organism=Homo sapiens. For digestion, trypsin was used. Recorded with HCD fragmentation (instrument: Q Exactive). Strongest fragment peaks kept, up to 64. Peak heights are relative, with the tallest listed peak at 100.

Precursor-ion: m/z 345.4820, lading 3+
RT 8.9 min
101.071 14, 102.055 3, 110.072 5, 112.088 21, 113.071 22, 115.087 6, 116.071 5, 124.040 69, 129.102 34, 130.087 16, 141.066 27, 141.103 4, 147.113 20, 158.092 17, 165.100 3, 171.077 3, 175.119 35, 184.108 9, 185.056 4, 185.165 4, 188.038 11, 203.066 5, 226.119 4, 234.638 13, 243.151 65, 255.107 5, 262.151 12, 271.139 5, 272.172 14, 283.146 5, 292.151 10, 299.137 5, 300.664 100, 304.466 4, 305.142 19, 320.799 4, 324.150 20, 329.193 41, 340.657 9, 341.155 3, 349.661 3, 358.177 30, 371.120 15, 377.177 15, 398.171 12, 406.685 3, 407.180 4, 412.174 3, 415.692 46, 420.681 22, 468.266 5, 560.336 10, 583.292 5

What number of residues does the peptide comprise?
Its length is 9 residues.

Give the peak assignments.
- y1 +R, 175.12
- y2 +P, 272.17
- y3 +G, 329.19
- y3++, 165.10
- y4++ +R, 243.15
- y5++ +D, 300.66
- y6++ +D, 358.18
- y7++ +D, 415.69
- y1-NH3, 158.09
- y4-NH3, 468.27
- y4-NH3++, 234.64
- y5-NH3, 583.29
- y5-NH3++, 292.15
- y6-NH3++, 349.66
- y7-H2O++, 406.69
- y7-NH3++, 407.18
- b2-CH4SO, 141.07
- b4-CH4SO, 371.12
- precursor-CH4SO+++, 324.15
- immonium R-NH3, 112.09

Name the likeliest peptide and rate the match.
GM(+15.99)DDDRGPR
Certainty: 99%

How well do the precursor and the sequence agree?
That is an error of -0.5 ppm, since the calculated m/z is 345.4822.